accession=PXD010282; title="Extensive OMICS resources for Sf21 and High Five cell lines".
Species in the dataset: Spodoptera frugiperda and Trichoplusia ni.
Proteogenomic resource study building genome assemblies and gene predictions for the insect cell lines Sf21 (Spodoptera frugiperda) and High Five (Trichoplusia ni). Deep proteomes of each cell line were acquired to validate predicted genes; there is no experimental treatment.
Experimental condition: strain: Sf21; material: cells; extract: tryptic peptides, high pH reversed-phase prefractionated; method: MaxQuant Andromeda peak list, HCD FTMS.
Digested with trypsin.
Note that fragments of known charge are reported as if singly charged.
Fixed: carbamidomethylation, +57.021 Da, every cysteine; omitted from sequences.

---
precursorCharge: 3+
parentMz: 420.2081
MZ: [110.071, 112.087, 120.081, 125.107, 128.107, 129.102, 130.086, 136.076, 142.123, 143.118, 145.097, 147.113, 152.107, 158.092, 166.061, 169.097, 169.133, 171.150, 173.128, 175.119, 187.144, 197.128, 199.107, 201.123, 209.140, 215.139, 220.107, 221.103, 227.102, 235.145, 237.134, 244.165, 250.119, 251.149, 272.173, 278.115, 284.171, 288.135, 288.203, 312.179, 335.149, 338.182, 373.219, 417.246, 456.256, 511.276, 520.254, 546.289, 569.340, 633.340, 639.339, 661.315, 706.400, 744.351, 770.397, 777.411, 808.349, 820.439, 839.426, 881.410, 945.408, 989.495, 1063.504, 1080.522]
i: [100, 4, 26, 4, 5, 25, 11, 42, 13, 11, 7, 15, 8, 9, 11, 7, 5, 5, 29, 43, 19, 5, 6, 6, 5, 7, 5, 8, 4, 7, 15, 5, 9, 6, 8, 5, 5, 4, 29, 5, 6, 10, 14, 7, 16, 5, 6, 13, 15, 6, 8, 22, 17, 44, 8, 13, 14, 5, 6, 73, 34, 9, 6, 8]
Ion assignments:
| m/z | ion |
|---|---|
| 175.12 | y1 |
| 288.20 | y2 |
| 417.25 | y3 |
| 546.29 | y4 |
| 661.32 | y5 |
| 808.35 | y6 |
| 945.41 | y7 |
| 215.14 | b2 |
| 158.09 | y1-NH3 |
| 744.35 | y6-CH4SO |
| 881.41 | y7-CH4SO |
| 197.13 | b2-H2O |
| 187.14 | a2 |
| 338.18 | int. TVH |
| 110.07 | imm H |
| 112.09 | imm R-NH3 |
Rank 1: LTVHM(+15.99)DEELR
Est. probability: 0.99
Alternatives: none close
Mods: oxidation on M5 | Chemical formula: C52H87N15O19S | Calculated mass: 1257.6023 Da | Error: +0.1 ppm | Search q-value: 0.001 | Observed mass: 1257.602 Da